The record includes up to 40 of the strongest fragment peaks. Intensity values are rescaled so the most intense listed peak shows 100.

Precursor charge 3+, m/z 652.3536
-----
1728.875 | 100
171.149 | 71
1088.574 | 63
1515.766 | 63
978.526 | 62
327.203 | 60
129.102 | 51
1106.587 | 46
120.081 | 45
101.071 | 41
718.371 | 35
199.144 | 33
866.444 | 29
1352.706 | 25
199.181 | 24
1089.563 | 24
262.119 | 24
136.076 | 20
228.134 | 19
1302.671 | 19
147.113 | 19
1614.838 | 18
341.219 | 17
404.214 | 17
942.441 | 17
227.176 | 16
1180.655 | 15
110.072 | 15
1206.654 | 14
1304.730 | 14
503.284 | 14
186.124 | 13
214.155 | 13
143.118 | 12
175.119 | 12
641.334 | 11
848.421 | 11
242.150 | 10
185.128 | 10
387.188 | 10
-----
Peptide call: LLNVYGDQTVDVSTVR[+10.0083]R[+10.0083], 0.75
Fragment ions:
101.071,immonium Q
136.076,immonium Y
185.128,y1
199.181,a2
227.176,b2
327.203,int LNV
341.219,b3
1180.655,y10
1352.706,y12
1515.766,y13
1614.838,y14
1728.875,y15

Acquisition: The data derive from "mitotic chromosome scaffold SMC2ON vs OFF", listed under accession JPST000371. The biological material was derived from Gallus gallus. Mitotic chromosome scaffolds isolated from SILAC-labelled cells with SMC2 on or off, mixed, digested and analysed by LC-MS/MS with HCD on an LTQ Orbitrap Velos. Digestion: trypsin. Recorded on LTQ Orbitrap Velos.